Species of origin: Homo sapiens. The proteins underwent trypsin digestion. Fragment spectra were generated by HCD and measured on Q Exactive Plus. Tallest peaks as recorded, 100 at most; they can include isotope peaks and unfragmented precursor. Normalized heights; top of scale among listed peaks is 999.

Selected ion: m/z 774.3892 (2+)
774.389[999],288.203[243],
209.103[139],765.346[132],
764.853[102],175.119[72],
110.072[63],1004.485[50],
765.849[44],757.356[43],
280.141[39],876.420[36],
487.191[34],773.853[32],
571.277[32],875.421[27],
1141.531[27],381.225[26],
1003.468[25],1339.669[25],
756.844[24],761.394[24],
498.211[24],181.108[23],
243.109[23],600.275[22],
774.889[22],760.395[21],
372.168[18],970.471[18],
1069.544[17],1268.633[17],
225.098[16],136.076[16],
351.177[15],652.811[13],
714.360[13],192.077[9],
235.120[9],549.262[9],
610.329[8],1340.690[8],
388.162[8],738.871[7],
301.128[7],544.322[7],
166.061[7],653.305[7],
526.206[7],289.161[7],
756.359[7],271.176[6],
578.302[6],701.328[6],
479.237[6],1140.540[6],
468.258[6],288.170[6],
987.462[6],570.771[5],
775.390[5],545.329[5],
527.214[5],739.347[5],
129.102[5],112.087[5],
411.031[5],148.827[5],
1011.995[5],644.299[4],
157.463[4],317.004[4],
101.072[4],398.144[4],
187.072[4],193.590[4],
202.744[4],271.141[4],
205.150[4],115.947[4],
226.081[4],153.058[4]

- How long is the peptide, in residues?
  15 residues long.

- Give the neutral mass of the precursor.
  Evaluating 2 × (m/z − 1.00728) gives 1546.764 Da.

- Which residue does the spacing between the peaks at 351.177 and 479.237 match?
  The residue mass of glutamine (Q) is 128.059, which matches the gap of 128.060.

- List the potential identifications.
  AHAAQVTC[+57.0215]VAASPHK
Certainty: 99%
Could also be: -

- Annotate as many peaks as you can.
  381.23: y3
468.26: y4
610.33: y6
970.47: y9
1069.54: y10
1268.63: y12
1339.67: y13
738.87: y14(2+)
209.10: b2
280.14: b3
351.18: b4
479.24: b5
578.30: b6
701.33: b14(2+)
129.10: y1-18
181.11: a2
774.39: prec(2+)
271.14: AAQ internal
101.07: imm Q
110.07: imm H
774.89: prec(2+)+i
775.39: prec(2+)+2i
Looks chimeric with: QNYHQDSEAAINR/2 at m/z 773.36, with y1 175.12, b2 243.11, y2 289.16, y5 544.32, y7 760.40, y8 875.42, y10 1140.54